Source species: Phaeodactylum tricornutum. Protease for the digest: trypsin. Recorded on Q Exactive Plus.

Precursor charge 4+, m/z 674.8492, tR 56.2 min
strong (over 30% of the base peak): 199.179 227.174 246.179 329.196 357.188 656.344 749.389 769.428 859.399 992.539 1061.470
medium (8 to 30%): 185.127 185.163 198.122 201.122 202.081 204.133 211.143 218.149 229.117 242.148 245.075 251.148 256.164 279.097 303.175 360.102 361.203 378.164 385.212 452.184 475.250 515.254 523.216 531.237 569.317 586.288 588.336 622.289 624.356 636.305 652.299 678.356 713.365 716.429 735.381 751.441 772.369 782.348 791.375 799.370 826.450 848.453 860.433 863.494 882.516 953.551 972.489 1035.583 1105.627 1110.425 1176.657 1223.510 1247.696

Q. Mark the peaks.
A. 246.179 y2, 361.203 y3, 475.250 y4, 588.336 y5, 716.429 y6, 863.494 y7, 992.539 y8, 1105.627 y9, 1176.657 y10, 1247.696 y11, 624.356 y11++, 860.433 y15++, 227.174 b2, 678.356 b6, 749.389 b7, 848.453 b8, 199.179 a2, 256.164 IAA internal, 360.102 DED internal, 452.184 AEHN internal

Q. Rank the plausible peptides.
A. ILAEHNAVEDEDIAALEFKINDVK
Reliability: 99%

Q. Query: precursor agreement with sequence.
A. The theoretical value, m/z 674.8499, yields a relative error of -1.0 ppm.